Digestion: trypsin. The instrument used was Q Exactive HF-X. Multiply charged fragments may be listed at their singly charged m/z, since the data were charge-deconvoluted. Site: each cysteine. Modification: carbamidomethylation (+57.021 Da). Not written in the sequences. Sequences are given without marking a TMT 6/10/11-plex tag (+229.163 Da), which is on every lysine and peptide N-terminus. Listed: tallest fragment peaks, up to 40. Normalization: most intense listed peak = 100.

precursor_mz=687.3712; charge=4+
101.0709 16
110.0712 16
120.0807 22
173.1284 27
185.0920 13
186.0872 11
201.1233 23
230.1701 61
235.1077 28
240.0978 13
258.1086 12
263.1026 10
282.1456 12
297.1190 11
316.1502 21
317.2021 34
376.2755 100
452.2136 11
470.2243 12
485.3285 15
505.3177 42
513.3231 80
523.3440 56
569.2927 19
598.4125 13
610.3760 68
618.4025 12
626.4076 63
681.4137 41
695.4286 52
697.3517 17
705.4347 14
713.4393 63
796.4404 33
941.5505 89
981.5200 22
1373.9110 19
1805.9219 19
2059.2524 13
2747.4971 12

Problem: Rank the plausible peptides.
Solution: SPVISIDPPSSTVQQGQDASFK
P(correct): 99%

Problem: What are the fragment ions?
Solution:
y1	376.2755
b7	941.5505
b3	513.3231
y3	610.3760
b4	626.4076
b5	713.4393
cleaved tag	230.1701
y2	523.3440
b5-H2O	695.4286
y4	681.4137
b1	317.2021
y5	796.4404
int SF	235.1077
int IS-CO	173.1284
int IS	201.1233
y7	981.5200
immonium F	120.0807
int SID	316.1502
y15	1805.9219
int PPSSTV	569.2927
immonium Q	101.0709
a3	485.3285
int PS	185.0920
a4	598.4125
int PPSST	470.2243
int PPS	282.1456
int QG	186.0872